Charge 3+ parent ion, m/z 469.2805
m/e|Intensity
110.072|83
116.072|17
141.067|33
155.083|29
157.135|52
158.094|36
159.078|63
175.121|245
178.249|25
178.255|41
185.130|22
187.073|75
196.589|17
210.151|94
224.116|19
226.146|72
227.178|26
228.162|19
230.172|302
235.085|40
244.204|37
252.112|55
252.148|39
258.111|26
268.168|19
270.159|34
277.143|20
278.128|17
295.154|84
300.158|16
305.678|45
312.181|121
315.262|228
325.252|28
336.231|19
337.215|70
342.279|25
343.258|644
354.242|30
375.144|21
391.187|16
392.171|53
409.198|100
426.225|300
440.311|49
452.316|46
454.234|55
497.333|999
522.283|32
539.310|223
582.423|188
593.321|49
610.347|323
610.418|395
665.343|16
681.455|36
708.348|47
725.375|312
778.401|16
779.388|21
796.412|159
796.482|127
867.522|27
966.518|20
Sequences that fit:
- [TMT6plex]-IPGLADALNHR | 99%
Modified residues: a TMT 6/10/11-plex tag on the N-terminus; Elemental formula: C59[13C]4H105N18[15N]O17; Calculated monoisotopic mass: 1404.8040 Da; Error: +11.1 ppm; Matched intensity: 87%; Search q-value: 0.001; From protein: Transposase IS116/IS110/IS902 family protein (Dhaf_2919, B8FYL9); Location: 203-213; Protein's organism: Desulfitobacterium hafniense; Order taken from the database: none
Fragment ions: imm H (110.072) | internal-PG (155.083) | internal-LA-CO (157.135) | y1-NH3 (158.094) | internal-AD-CO (159.078) | y1 (175.121) | internal-LA (185.130) | internal-AD (187.073) | internal-NH-CO (224.116) | intact tag (230.172) | internal-NH (252.112) | internal-ADA (258.111) | internal-PGL (268.168) | y4^2+ (270.159) | y2-NH3 (295.154) | internal-LAD (300.158) | y5^2+ (305.678) | y2 (312.181) | a1 (315.262) | b1 (343.258) | y3-NH3 (409.198) | y3 (426.225) | b2 (440.311) | internal-PGLAD (454.234) | b3 (497.333) | y4-NH3 (522.283) | y4 (539.310) | a4 (582.423) | y5-NH3 (593.321) | y5 (610.347) | b4 (610.418) | b5 (681.455) | y6-NH3 (708.348) | y6 (725.375) | y7-H2O (778.401) | y7-NH3 (779.388) | y7 (796.412) | b6 (796.482) | b7 (867.522) | y9 (966.518)

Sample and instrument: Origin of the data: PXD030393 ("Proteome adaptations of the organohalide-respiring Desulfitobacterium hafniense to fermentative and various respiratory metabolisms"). Species sampled: Desulfitobacterium hafniense DCB-2. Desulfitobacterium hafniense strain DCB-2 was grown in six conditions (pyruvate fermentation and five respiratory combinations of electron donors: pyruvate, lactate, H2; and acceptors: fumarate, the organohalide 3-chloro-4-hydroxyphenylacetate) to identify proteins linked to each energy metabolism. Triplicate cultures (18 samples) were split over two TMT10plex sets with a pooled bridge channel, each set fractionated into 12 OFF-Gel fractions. Conditions of this sample: strain: DCB-2; material: cells; extract: OFF-Gel peptide fraction; fraction: 10. Protein cleavage by trypsin. Run on Orbitrap Fusion Lumos, fragmented with HCD.